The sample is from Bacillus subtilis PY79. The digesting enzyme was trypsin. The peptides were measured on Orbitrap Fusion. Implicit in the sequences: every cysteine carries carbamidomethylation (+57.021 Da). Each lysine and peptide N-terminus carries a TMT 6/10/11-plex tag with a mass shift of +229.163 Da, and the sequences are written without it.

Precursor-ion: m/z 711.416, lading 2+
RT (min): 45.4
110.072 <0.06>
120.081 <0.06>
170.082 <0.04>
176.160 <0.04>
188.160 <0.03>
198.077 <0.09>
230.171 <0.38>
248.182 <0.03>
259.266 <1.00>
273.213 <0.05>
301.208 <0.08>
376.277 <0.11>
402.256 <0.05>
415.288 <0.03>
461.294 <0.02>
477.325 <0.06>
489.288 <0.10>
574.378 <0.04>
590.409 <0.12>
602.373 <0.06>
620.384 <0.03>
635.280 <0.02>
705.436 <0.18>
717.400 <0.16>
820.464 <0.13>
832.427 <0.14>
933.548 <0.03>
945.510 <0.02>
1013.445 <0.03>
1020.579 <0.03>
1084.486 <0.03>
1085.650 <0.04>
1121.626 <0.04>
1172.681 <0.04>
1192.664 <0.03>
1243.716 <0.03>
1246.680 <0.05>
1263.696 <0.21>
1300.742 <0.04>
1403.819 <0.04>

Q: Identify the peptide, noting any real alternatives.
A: ATSLN(deam)DLTK (0.99)

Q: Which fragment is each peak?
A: tag ion = 230.171, a1 = 273.213, b1 = 301.208, y1 = 376.277, b2 = 402.256, a3 = 461.294, y2 = 477.325, b3 = 489.288, a4 = 574.378, y3 = 590.409, b4 = 602.373, y4 = 705.436, b5 = 717.400, y5 = 820.464, b6 = 832.427, y6 = 933.548, b7 = 945.510, y7 = 1020.579, y8 = 1121.626

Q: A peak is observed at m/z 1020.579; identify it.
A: m/z 1020.579, ion y7, the last 7 residues (SLNDLTK), charge 1+.

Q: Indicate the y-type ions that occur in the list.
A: y1, y2, y3, y4, y5, y6, y7 and y8.

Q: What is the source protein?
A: Riboflavin synthase (ribE, P16440), residues 69 to 77.